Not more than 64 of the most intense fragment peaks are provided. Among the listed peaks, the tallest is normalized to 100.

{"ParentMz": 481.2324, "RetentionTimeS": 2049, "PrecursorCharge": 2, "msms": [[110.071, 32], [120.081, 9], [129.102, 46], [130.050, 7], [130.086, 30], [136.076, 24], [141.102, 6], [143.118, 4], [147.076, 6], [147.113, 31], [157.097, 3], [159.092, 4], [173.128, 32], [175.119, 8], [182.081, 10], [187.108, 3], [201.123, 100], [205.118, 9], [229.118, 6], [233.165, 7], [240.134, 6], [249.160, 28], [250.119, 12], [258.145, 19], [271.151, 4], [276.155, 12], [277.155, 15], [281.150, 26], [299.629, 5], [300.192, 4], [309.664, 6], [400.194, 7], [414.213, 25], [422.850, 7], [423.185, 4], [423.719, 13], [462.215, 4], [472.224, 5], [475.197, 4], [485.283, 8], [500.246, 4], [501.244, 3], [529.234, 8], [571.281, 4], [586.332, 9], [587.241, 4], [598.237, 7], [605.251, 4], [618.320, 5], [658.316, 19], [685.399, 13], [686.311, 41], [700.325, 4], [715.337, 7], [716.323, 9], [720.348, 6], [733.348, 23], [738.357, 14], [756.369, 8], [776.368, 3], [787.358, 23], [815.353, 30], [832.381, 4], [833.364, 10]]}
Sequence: DIDRGEEK
Reliability: almost certain, 99%
Mods: none; Theoretical neutral mass: 960.4512 Da; Precursor mass error: -1.0 ppm; Explained intensity: 51%; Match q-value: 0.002; Protein: Aquaporin-4 (AQP4, O77750); Position in protein: 303-310; Species: Bos taurus; Specificity: one end was not made by the enzyme; Stretches of unproven order: G5-E6
Marked peaks:
* 129.102 = y1-18
* 130.086 = y1-17
* 147.113 = y1
* 201.123 = a2
* 229.118 = b2
* 258.145 = y2-18
* 276.155 = y2
* 309.664 = y5^2
* 423.719 = y7^2
* 462.215 = y4
* 472.224 = prec-18^2
* 500.246 = b4
* 618.320 = y5
* 658.316 = a6
* 686.311 = b6
* 715.337 = y6-18
* 716.323 = y6-17
* 733.348 = y6
* 787.358 = a7
* 815.353 = b7

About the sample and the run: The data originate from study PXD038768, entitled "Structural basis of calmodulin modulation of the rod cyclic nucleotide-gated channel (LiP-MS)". Derived from Bos taurus. The sample: material: rod outer segment membranes. The proteins had been digested by trypsin. Tandem mass spectra were obtained on Orbitrap Exploris 480 by means of HCD fragmentation.